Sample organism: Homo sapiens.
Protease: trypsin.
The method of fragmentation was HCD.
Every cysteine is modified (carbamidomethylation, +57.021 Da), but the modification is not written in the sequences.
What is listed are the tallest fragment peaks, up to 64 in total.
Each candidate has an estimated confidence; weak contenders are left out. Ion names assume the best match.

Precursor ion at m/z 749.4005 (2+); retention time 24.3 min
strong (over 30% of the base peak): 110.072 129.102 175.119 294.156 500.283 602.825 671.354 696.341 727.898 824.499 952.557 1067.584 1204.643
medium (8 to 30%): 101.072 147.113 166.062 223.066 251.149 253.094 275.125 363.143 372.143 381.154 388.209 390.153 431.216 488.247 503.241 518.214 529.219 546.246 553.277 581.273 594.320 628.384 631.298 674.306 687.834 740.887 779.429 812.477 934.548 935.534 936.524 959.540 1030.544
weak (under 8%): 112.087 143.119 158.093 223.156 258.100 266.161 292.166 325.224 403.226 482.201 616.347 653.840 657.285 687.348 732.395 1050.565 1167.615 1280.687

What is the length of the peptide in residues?
12 residues.

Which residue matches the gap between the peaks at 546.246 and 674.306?
The observed gap, 128.060, agrees with the residue mass of glutamine (Q), 128.059.

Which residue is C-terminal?
Arginine, R.

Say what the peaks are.
175.12: y1 +R, 403.23: y3 +LD, 500.28: y4 +P, 824.50: y7 +PVK, 952.56: y8 +Q, 1067.58: y9 +D, 1204.64: y10 +H, 602.83: y10(2+), 671.35: y11(2+) +H, 294.16: b2 +[+43.0058]-IH, 431.22: b3 +H, 546.25: b4 +D, 674.31: b5 +Q, 158.09: y1-NH3, 934.55: y8-H2O, 935.53: y8-NH3, 1050.57: y9-NH3, 129.10: a1, 266.16: a2, 740.89: p-NH3(2+), 253.09: int HD, 275.13: int HH, 325.22: int PVK, 381.15: int HDQ, 390.15: int HHD, 518.21: int HHDQ, 101.07: immonium Q, 110.07: immonium H, 112.09: immonium R-NH3

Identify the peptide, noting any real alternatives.
* [+43.0058]-IHHDQPVKPLDR: 99%

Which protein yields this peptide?
UDP-glucuronosyltransferase 2B17 (UGT2B17, O75795), residues 449 to 460 (not unique: other genes encoding it, 4).